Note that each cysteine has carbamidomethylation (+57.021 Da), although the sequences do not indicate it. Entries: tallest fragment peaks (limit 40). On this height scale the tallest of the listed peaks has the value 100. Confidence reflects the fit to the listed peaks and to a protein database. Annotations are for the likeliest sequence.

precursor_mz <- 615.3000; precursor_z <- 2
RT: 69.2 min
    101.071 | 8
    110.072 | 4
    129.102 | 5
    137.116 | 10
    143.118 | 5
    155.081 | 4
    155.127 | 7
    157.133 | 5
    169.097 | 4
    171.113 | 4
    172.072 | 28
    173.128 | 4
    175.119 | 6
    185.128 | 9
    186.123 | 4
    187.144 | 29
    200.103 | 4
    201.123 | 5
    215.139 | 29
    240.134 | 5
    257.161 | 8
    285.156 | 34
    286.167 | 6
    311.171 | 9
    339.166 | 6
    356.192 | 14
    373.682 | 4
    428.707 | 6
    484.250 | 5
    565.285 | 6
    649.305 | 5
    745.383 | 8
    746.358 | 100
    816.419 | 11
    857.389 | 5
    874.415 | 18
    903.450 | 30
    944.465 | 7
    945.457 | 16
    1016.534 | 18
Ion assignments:
175.119  y1
649.305  y6
746.358  y7
373.682  y7(2+)
874.415  y8
945.457  y9
172.072  b2
285.156  b3
356.192  b4
484.250  b5
857.389  y8-17
428.707  y8-18(2+)
339.166  b4-17
257.161  a3
155.081  int. PG
157.133  int. LA-28
185.128  int. LA
200.103  int. AQ
101.071  imm(Q)
Possible sequences:
1) GNLAQPGGSSWR 0.90
Modifications: none
Calculated monoisotopic mass: 1228.5949 Da
Error: -7.7 ppm
Explained intensity: 57%
Species: Homo sapiens
Neutral mass: 1228.585 Da
Residues the ladder does not order: G1-N2, G7-W11

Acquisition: The analysed material came from Homo sapiens. Proteins were proteolysed with trypsin. Fragmentation | HCD.